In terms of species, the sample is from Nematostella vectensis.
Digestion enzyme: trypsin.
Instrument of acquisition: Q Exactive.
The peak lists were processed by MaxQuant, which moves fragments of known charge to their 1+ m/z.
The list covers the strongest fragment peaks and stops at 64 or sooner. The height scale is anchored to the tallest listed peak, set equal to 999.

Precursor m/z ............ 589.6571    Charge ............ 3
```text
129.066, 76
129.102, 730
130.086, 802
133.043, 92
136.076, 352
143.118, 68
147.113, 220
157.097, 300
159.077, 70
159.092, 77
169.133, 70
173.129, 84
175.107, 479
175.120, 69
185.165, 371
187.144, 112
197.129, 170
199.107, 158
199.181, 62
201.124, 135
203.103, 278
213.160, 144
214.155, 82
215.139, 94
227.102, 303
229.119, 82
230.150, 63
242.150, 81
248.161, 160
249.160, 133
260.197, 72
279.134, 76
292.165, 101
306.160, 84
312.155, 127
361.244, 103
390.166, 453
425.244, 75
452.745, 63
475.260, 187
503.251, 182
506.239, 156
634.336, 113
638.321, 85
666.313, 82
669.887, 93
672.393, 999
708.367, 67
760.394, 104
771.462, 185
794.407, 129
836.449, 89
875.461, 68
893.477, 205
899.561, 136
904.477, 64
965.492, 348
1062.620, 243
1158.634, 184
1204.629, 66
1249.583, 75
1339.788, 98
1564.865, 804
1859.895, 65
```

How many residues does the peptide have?
15 residues in total.

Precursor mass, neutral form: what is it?
It is 1765.949 Da, since (m/z − 1.00728) × 3 gives that value.

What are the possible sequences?
TTPEYIYKVPVDITK
Certainty: very strong, 99%

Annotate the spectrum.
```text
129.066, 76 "?"
129.102, 730 "y1-H2O"
130.086, 802 "y1-NH3"
133.043, 92 "?"
136.076, 352 "Imm-Y"
143.118, 68 "?"
147.113, 220 "y1"
157.097, 300 "?"
159.077, 70 "?"
159.092, 77 "?"
169.133, 70 "int. VP-CO"
173.129, 84 "?"
175.107, 479 "a2"
175.120, 69 "?"
185.165, 371 "?"
187.144, 112 "int. IT-CO"
197.129, 170 "int. VP"
199.107, 158 "int. TP"
199.181, 62 "?"
201.124, 135 "int. DI-CO"
203.103, 278 "b2"
213.160, 144 "?"
214.155, 82 "?"
215.139, 94 "int. IT"
227.102, 303 "int. PE"
229.119, 82 "int. DI"
230.150, 63 "y2-H2O"
242.150, 81 "?"
248.161, 160 "y2"
249.160, 133 "?"
260.197, 72 "?"
279.134, 76 "?"
292.165, 101 "int. YK"
306.160, 84 "?"
312.155, 127 "int. PVD"
361.244, 103 "y3"
390.166, 453 "int. PEY"
425.244, 75 "?"
452.745, 63 "?"
475.260, 187 "?"
503.251, 182 "int. PEYI"
506.239, 156 "?"
634.336, 113 "?"
638.321, 85 "?"
666.313, 82 "int. PEYIY"
669.887, 93 "y11^2+"
672.393, 999 "y6"
708.367, 67 "?"
760.394, 104 "?"
771.462, 185 "y7"
794.407, 129 "int. PEYIYK"
836.449, 89 "?"
875.461, 68 "?"
893.477, 205 "?"
899.561, 136 "y8"
904.477, 64 "?"
965.492, 348 "?"
1062.620, 243 "y9"
1158.634, 184 "?"
1204.629, 66 "?"
1249.583, 75 "?"
1339.788, 98 "?"
1564.865, 804 "y13"
1859.895, 65 "?"
```

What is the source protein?
Succinate--CoA ligase [GDP-forming] subunit beta, mitochondrial (NEMVEDRAFT_v1g163681, A7RX31), residues 187 to 201.

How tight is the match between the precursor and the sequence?
Calculation gives m/z 589.6573, hence an error of -0.4 ppm.